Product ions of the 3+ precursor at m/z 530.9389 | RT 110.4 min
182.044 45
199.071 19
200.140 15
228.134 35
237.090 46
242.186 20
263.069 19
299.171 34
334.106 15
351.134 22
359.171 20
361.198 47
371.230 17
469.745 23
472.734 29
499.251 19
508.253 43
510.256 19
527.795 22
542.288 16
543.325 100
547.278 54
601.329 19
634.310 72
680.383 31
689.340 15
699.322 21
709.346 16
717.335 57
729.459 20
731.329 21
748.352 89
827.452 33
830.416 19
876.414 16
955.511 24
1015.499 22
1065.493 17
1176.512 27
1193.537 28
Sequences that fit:
  GVLKETSQNSWWR - 0.99
PTMs: none | Molecular formula: C71H107N21O21 | Mass error: -0.1 ppm | Cleavages seen: 6 of 12 | Taxon: Chlorobaculum tepidum | Observed mass: 1589.795 Da | Residues the ladder does not order: G1-K4, E5-S7, W12-R13
Ion assignments: y2 = 361.198; y3 = 547.278; y4 = 634.310; y5 = 748.352; y6 = 876.414; y9 = 1193.537; y5-17 = 731.329; y9-17 = 1176.512; y11-17(2+) = 709.346; a3 = 242.186; internal LKE = 371.230

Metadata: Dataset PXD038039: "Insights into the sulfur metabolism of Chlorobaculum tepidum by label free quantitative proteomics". Source organism: Chlorobaculum tepidum TLS. Recorded for this sample: material: whole cell lysate; time: 40 hours post incubation. The enzyme used for digestion was trypsin. Ion dissociation was performed by HCD.